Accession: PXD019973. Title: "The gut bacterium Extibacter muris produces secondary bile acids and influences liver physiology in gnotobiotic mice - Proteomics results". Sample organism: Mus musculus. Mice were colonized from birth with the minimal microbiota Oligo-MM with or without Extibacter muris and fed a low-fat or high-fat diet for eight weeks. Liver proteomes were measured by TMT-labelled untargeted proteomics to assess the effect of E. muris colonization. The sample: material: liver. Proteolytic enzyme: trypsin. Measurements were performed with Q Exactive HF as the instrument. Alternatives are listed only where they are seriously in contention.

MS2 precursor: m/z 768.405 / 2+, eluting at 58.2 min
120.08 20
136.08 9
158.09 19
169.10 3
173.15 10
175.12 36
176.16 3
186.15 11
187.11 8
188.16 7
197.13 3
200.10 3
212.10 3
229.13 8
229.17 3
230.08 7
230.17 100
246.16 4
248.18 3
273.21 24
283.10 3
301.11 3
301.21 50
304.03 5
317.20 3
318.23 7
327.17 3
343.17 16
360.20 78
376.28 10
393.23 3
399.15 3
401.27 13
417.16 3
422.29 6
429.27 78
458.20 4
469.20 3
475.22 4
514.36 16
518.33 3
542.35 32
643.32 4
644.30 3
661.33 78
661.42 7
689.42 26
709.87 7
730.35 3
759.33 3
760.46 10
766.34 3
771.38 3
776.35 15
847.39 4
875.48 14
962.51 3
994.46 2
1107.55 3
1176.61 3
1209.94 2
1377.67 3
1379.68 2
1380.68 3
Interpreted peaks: 175.12 y1 +R, 246.16 y2 +A, 360.20 y3 +N, 475.22 y4 +D, 661.33 y6 +SV, 776.35 y7 +N(+0.98), 847.39 y8 +A, 994.46 y9 +F, 1107.55 y10 +I, 301.21 b1 +(+229.16)-A, 429.27 b2 +Q, 542.35 b3 +I, 689.42 b4 +F, 760.46 b5 +A, 875.48 b6 +N(+0.98), 962.51 b7 +S, 1176.61 b9 +VD, 158.09 y1-17, 229.13 y2-17, 343.17 y3-17, 458.20 y4-17, 643.32 y6-18, 644.30 y6-17, 759.33 y7-17, 273.21 a1, 401.27 a2, 514.36 a3, 661.42 a4, 169.10 internal SV-18, 187.11 internal SV, 230.08 internal DN, 301.11 internal DNA, 417.16 internal N(+0.98)SVD, 120.08 immonium F, 230.17 tag ion
Putative IDs: {"(+229.16)-AQIFAN(+0.98)SVDNAR": "almost certain"}
Molecular formula: C63[13C]4H107N18[15N]O22
Calculated mass: 1534.7943 Da
Bonds covered: 11 of 11
Protein: Keratin, type I cytoskeletal 18 (Krt18, P05784)
Observed mass: 1534.795 Da